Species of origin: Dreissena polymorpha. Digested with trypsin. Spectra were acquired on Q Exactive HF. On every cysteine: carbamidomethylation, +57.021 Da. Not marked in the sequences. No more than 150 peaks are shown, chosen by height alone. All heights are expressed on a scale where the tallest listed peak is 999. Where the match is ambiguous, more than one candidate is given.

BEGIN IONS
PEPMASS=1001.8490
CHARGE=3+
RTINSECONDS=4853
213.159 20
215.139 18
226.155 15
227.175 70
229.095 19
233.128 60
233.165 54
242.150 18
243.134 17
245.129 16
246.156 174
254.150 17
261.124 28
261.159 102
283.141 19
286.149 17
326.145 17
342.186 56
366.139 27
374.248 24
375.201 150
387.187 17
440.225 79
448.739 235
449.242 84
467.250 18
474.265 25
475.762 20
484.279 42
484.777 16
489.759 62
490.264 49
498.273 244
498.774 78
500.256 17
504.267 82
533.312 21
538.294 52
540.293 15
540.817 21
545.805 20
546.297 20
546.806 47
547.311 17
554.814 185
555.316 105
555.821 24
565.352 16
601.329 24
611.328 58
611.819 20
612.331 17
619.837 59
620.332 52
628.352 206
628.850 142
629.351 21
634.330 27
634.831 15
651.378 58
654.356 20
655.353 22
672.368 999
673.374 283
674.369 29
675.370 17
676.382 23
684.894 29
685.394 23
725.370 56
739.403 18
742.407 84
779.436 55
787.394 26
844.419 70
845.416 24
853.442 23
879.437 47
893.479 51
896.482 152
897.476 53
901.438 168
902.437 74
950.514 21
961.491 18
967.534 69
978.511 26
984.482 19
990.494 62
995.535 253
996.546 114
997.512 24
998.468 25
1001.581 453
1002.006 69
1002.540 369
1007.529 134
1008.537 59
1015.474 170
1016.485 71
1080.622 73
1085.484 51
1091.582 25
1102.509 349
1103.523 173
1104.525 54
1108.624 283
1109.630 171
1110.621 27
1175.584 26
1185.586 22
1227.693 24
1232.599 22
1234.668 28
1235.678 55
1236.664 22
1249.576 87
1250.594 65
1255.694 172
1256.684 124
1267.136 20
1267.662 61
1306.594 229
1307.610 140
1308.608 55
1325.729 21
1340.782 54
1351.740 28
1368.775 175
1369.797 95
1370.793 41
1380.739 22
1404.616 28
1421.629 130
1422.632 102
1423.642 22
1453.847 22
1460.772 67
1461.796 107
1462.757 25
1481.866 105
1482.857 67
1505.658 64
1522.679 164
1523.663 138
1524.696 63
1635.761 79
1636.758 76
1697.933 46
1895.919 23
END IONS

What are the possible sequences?
NARPTANK[Carbamyl]VIFLLTDGFSNGGDPTVEAR (90%)

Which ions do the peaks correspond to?
- 213.159: internal VI
- 215.139: internal LT
- 227.175: internal LL
- 229.095: internal NGG
- 233.165: internal IF-CO
- 246.156: y2
- 261.159: internal IF
- 286.149: internal NK[Carbamyl]
- 342.186: b3
- 375.201: y3
- 387.187: internal LTDG
- 440.225: b8-NH3^2+
- 448.739: b8^2+
- 449.242: b8^2+ isotope
- 474.265: y4
- 489.759: b9-NH3^2+
- 490.264: b9-NH3^2+ isotope
- 498.273: b9^2+
- 498.774: b9^2+ isotope
- 540.293: b5
- 545.805: b10-H2O^2+
- 546.297: b10-NH3^2+
- 554.814: b10^2+
- 555.316: b10^2+ isotope
- 555.821: b10^2+ 2nd isotope
- 611.328: b6
- 612.331: b6 isotope
- 619.837: b11-NH3^2+
- 628.352: b11^2+
- 628.850: b11^2+ isotope
- 629.351: b11^2+ 2nd isotope
- 654.356: y6-H2O
- 672.368: y6
- 673.374: y6 isotope
- 676.382: b12-NH3^2+
- 684.894: b12^2+
- 685.394: b12^2+ isotope
- 725.370: b7
- 787.394: y7
- 844.419: y8
- 845.416: y8 isotope
- 879.437: b8-NH3
- 896.482: b8
- 901.438: y9
- 902.437: y9 isotope
- 978.511: b9-NH3
- 995.535: b9
- 996.546: b9 isotope
- 998.468: y10-NH3
- 1015.474: y10
- 1016.485: y10 isotope
- 1080.622: a10
- 1085.484: y11-NH3
- 1091.582: b10-NH3
- 1102.509: y11
- 1108.624: b10
- 1109.630: b10 isotope
- 1227.693: a11
- 1249.576: y12
- 1255.694: b11
- 1306.594: y13
- 1340.782: a12
- 1351.740: b12-NH3
- 1368.775: b12
- 1404.616: y14-NH3
- 1421.629: y14
- 1422.632: y14 isotope
- 1423.642: y14 2nd isotope
- 1481.866: b13
- 1482.857: b13 isotope
- 1505.658: y15-NH3
- 1522.679: y15
- 1635.761: y16
- 1636.758: y16 isotope
- 1697.933: b15
- 1895.919: y18